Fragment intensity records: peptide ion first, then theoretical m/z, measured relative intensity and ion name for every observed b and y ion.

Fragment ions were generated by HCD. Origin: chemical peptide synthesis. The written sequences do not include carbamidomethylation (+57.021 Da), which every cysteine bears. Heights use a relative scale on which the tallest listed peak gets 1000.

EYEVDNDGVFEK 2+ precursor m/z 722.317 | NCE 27
147.113,110 = y1
276.155,130 = y2
293.113,280 = b2
422.156,250 = b3
423.224,420 = y3
511.743,40 = y9 2+
521.224,20 = b4
522.292,40 = y4
576.264,10 = y10 2+
579.314,240 = y5
657.796,20 = y11 2+
694.341,130 = y6
808.384,280 = y7
923.411,1000 = y8
1022.479,530 = y9
1151.521,380 = y10

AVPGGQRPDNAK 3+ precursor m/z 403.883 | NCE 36
147.113,860 = y1
171.113,430 = b2
218.150,330 = y2
332.193,270 = y3
414.720,20 = y7 2+
443.230,120 = y8 2+
447.220,90 = y4
471.741,1000 = y9 2+
520.268,320 = y10 2+
544.273,290 = y5
700.374,40 = y6
885.454,100 = y8
942.475,670 = y9

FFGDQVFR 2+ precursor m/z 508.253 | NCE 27
175.119,30 = y1
295.144,140 = b2
322.187,50 = y2
352.166,20 = b3
421.256,40 = y3
434.719,90 = y7 2+
467.193,10 = b4
549.314,100 = y4
664.341,60 = y5
721.363,1000 = y6
868.431,180 = y7

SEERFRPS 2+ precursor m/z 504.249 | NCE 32
203.103,360 = y2
217.082,220 = b2
331.690,220 = y5 2+
359.204,50 = y3
396.212,1000 = y6 2+
403.201,390 = b6 2+
460.733,670 = y7 2+
502.226,50 = b4
506.272,170 = y4

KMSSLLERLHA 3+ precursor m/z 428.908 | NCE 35
227.114,446 = y2
248.653,36 = y4 2+
260.143,48 = b2
340.198,108 = y3
369.716,132 = y6 2+
426.259,193 = y7 2+
434.207,72 = b4
469.775,205 = y8 2+
473.263,241 = b8 2+
496.299,253 = y4
513.291,470 = y9 2+
529.805,48 = b9 2+
547.291,96 = b5
578.811,313 = y10 2+
625.342,795 = y5
738.426,1000 = y6
851.510,313 = y7
938.542,386 = y8
1025.574,337 = y9

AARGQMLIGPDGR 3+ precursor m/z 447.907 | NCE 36
143.081,20 = b2
175.119,120 = y1
222.614,170 = y4 2+
232.140,900 = y2
251.124,40 = y5 2+
299.183,60 = b3
308.155,30 = b6 2+
347.167,190 = y3
356.204,50 = b4
444.220,230 = y4
484.263,290 = b5
501.242,1000 = y5
614.326,570 = y6
615.303,830 = b6
727.410,50 = y7
728.387,400 = b7
841.471,20 = b8

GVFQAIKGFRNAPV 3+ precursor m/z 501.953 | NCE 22
157.097,110 = b2
215.139,70 = y2
304.166,20 = b3
444.756,30 = y8 2+
501.298,60 = y9 2+
503.261,10 = b5
536.817,130 = y10 2+
600.846,160 = y11 2+
616.345,10 = b6
645.359,270 = b12 2+
674.380,1000 = y12 2+
760.410,30 = y7

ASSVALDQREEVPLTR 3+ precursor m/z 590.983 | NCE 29
159.076,70 = b2
175.119,20 = y1
243.655,40 = y4 2+
246.108,20 = b3
345.177,20 = b4
416.214,10 = b5
486.303,110 = y4
500.283,20 = y8 2+
564.312,320 = y9 2+
621.826,180 = y10 2+
678.367,360 = y11 2+
713.886,1000 = y12 2+
763.420,220 = y13 2+
806.936,400 = y14 2+
850.452,70 = y15 2+

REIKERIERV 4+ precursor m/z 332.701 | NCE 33
118.086,20 = y1
274.187,80 = y2
286.151,1000 = b2
328.690,20 = b5 2+
336.711,120 = y5 2+
348.217,20 = y8 3+
352.205,250 = b8 3+
399.235,130 = b3
401.233,520 = y6 2+
403.230,100 = y3
404.239,20 = b9 3+
406.741,40 = b6 2+
465.280,590 = y7 2+
516.314,120 = y4
521.822,20 = y8 2+
527.330,30 = b4
527.804,20 = b8 2+
656.373,70 = b5

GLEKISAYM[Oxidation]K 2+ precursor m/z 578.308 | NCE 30
147.113,360 = y1
171.113,690 = b2
294.148,380 = y2
300.155,190 = b3
428.250,150 = b4
428.733,370 = y7 2+
457.212,200 = y3
493.255,360 = y8 2+
528.249,160 = y4
541.334,480 = b5
549.797,70 = y9 2+
615.281,1000 = y5
628.366,140 = b6
699.404,240 = b7
728.365,910 = y6
856.460,510 = y7
862.467,380 = b8
985.502,300 = y8
1009.502,100 = b9